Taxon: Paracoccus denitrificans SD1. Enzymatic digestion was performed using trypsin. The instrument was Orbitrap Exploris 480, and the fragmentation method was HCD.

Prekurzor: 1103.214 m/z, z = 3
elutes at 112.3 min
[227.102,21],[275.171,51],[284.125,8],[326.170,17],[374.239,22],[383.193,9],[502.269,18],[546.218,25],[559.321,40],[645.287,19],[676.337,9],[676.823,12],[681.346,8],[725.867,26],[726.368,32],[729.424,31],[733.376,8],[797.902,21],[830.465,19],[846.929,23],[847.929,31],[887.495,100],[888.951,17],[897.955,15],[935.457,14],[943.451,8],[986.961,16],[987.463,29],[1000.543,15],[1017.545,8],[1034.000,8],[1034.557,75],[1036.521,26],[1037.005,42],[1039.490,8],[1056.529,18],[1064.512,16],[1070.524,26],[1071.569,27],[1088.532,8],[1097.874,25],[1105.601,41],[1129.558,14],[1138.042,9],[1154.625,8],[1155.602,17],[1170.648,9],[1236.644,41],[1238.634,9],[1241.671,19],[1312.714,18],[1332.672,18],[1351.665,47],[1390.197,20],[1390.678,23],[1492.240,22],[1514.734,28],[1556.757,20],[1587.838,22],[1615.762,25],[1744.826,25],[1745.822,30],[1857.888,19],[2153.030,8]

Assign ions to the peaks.
275.171 y3
374.239 y4
559.321 y6
729.424 y8
830.465 y9
887.495 y10
1034.557 y11
1105.601 y12
1236.644 y13
1351.665 y14
676.337 y14++
1514.734 y15
1615.762 y16
1744.826 y17
1857.888 y18
2153.030 y21
326.170 b3
383.193 b4
645.287 b6
943.451 b9
1056.529 b10
1155.602 b11
725.867 b14++
846.929 b16++
1017.545 y11-NH3
681.346 b13-H2O++
888.951 b17-NH3++
227.102 internal-PE
284.125 internal-PEG
546.218 internal-PEGFD
726.368 b14++ iso1
1745.822 y17 iso1

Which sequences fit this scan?
VPEGFDANLIVSHALETYDMAFGTGLGQVAGK
Reliability: firm, 99%
Alternatives: n/a

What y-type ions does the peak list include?
y3, y4, y6, y8, y9, y10, y11, y12, y13, y14, y15, y16, y17, y18 and y21.

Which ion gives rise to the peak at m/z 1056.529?
m/z 1056.529: b10, the first 10 residues (VPEGFDANLI), charge 1+.